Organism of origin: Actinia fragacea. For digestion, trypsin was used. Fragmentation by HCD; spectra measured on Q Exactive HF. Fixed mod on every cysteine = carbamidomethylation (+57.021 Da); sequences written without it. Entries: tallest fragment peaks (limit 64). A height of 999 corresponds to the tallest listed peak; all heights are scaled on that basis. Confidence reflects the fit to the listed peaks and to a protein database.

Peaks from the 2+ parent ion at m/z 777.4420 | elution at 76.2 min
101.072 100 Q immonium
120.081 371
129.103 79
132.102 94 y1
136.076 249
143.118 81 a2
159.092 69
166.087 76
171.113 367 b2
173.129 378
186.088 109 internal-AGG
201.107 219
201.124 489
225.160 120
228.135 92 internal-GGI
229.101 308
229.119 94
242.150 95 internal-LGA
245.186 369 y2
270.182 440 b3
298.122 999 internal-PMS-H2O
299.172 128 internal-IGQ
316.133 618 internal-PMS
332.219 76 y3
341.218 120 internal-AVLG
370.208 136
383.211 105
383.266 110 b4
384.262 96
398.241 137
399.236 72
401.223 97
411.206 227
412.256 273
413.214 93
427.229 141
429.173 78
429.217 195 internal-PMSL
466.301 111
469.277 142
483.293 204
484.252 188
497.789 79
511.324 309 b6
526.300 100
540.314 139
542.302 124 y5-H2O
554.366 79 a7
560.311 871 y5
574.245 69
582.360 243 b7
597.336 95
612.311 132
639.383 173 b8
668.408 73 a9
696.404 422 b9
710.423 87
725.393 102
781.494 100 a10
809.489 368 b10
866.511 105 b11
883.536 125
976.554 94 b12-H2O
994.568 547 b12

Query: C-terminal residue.
Leucine or isoleucine (L/I)

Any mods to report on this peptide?
Modifications to report: none.

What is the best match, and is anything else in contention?
VAVLGAAGGIGQPMSLL (very high)